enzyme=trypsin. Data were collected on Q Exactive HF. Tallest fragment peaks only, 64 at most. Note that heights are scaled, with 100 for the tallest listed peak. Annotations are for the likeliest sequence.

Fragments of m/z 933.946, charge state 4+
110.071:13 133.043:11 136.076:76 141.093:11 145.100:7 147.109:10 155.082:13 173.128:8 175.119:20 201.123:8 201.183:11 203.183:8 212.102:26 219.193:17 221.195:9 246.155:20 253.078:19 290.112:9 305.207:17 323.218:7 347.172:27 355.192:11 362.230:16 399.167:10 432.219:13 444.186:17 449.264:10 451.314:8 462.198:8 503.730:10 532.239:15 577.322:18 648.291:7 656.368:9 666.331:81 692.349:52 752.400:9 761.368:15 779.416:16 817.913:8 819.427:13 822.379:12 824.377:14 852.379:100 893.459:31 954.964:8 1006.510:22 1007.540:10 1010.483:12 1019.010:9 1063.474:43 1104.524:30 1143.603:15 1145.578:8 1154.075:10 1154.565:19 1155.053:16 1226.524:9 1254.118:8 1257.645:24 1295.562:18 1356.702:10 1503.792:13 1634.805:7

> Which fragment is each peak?
H immonium 110.071
C(cam) immonium 133.043
Y immonium 136.076
internal PG 155.082
internal SL-CO 173.128
y1 175.119
internal SL 201.123
internal PGG 212.102
y2 246.155
b1 362.230
y4 432.219
b2 449.264
internal PGGYS 462.198
b3 577.322
y6 666.331
b4 692.349
y13^2 752.400
y7 779.416
y14^2 817.913
b5 852.379
y8 893.459
b8 1063.474
y19^2 1104.524
y10 1143.603
y20^2 1154.075
b9 1226.524
y22^2 1254.118
y11 1257.645
b10-H2O 1295.562
y12 1356.702
y13 1503.792
y14 1634.805

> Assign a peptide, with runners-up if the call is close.
- [iTRAQ8plex]-GSQDC[Carbamidomethyl]PGGYSLVGDQC[Carbamidomethyl]LMFVNHLNLPHGEAR, probability 0.99